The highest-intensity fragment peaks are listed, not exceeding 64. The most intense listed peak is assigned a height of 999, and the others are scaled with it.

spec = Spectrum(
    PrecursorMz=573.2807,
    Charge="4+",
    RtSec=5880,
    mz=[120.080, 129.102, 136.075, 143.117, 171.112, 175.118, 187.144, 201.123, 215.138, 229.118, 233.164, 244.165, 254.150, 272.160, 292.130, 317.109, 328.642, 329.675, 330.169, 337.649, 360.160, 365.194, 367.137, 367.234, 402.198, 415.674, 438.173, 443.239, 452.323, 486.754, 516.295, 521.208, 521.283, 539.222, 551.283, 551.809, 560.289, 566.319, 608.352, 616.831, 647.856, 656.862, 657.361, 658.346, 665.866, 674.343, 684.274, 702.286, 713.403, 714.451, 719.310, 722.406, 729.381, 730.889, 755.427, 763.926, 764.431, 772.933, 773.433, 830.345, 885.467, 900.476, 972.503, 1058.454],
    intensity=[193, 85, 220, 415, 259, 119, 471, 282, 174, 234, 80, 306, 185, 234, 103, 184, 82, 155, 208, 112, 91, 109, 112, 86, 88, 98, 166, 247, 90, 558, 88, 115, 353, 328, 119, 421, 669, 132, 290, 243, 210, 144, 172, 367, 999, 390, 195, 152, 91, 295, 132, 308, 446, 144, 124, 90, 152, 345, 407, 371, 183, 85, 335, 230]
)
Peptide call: DNHATYQLDLFSGVAHGFAAR
Confidence: 99%
Elemental formula: C102H148N30O31 | Precursor mass error: +0.4 ppm | Intensity explained: 53% | Bonds covered: 14 of 20 | Neutral mass: 2289.094 Da | Stretches of unproven order: D1-H3, G13-V14, G17-A20
Ion assignments: y1 = 175.118, y5 = 521.283, y6 = 658.346, y6++ = 329.675, y7 = 729.381, y7++ = 365.194, y9 = 885.467, y9++ = 443.239, y10 = 972.503, y10++ = 486.754, y11++ = 560.289, y12++ = 616.831, y13++ = 674.343, y14++ = 730.889, b3 = 367.137, b4 = 438.173, b5 = 539.222, b6 = 702.286, b7 = 830.345, b7++ = 415.674, b9 = 1058.454, y11-H2O++ = 551.283, b5-H2O = 521.208, b6-H2O = 684.274, int VA-CO = 143.117, int VA = 171.112, int LD-CO = 201.123, int LD = 229.118, int YQ = 292.130, imm F = 120.080, imm Y = 136.075

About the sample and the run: The digest was prepared with trypsin. Fragmentation used: HCD.